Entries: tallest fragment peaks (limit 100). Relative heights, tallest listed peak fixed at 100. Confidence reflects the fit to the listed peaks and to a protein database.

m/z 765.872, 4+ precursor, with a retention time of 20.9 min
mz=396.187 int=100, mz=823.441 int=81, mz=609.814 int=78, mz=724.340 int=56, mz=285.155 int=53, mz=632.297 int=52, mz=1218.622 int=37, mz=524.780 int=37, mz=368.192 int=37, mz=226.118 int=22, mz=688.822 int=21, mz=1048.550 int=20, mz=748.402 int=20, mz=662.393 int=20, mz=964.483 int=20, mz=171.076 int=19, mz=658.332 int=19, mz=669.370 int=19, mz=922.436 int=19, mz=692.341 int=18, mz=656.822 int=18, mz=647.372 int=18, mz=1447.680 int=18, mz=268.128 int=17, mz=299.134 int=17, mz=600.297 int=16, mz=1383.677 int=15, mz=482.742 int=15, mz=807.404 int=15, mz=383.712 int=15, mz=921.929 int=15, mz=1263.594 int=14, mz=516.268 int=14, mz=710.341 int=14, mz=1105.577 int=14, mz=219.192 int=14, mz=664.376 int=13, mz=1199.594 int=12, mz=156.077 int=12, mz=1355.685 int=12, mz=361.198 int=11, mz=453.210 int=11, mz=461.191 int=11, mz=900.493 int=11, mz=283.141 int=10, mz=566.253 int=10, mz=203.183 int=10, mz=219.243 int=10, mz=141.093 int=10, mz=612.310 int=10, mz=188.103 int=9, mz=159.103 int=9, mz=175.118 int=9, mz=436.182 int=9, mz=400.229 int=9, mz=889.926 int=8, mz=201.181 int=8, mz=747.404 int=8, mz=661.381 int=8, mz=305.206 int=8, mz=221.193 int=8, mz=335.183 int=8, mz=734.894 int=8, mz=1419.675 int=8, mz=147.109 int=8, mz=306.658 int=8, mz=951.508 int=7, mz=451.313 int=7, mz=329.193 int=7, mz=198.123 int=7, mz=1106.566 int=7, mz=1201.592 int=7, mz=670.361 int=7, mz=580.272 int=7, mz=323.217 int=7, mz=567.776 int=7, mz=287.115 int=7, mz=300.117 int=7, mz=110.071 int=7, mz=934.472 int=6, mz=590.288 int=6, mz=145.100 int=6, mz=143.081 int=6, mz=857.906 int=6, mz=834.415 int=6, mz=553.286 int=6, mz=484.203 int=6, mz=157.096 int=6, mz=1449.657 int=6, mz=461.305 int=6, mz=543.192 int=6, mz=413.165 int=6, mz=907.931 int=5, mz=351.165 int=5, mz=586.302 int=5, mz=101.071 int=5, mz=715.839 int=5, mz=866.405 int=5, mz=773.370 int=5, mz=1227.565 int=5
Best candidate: [iTRAQ8plex]-RGEP[Oxidation]GM[Oxidation]P[Oxidation]GEP[Oxidation]APP[Oxidation]GQP[Oxidation]GPQGPP[Oxidation]GVAGPR 70%
Matched peaks: {"Q immonium": 101.071, "int P[Oxidation]G-28": 143.081, "int GV": 157.096, "int P[Oxidation]G": 171.076, "y1": 175.118, "int PQ-28": 198.123, "int PQ": 226.118, "int PP[Oxidation]G": 268.128, "int GPQ": 283.141, "int GVAG": 285.155, "int P[Oxidation]GQ": 299.134, "int GEP[Oxidation]": 300.117, "y3": 329.193, "y7^2+": 335.183, "y8^2+": 383.712, "int PP[Oxidation]GQ": 396.187, "y4": 400.229, "int P[Oxidation]GEP[Oxidation]": 413.165, "int P[Oxidation]GPQG": 453.210, "b1": 461.305, "b6^2+": 482.742, "int P[Oxidation]GEP[Oxidation]A": 484.203, "y11-17^2+": 516.268, "y11^2+": 524.780, "y12^2+": 553.286, "int PP[Oxidation]GQP[Oxidation]G": 566.253, "b8^2+": 567.776, "int P[Oxidation]APP[Oxidation]GQ": 580.272, "y13^2+": 609.814, "b9^2+": 632.297, "b3": 647.372, "y7": 669.370, "b10^2+": 688.822, "b11-17^2+": 715.839, "b11^2+": 724.340, "y17^2+": 807.404, "y9": 823.441, "y18-17^2+": 834.415, "b14^2+": 857.906, "b15^2+": 921.929, "b15^2+ isotope": 922.436, "y10-17": 934.472, "y10": 951.508, "b6": 964.483, "y11": 1048.550, "y12": 1105.577, "b9-64": 1199.594, "y13-17": 1201.592, "y13": 1218.622, "b9": 1263.594, "b11-64": 1383.677, "a11": 1419.675, "b11": 1447.680}

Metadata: The sample was obtained from Penaeus vannamei. Recorded for this sample: material: hepatopancreas; treatment: white spot syndrome virus infection; time: 12 h post infection. Enzyme: trypsin. These spectra were measured on Q Exactive HF.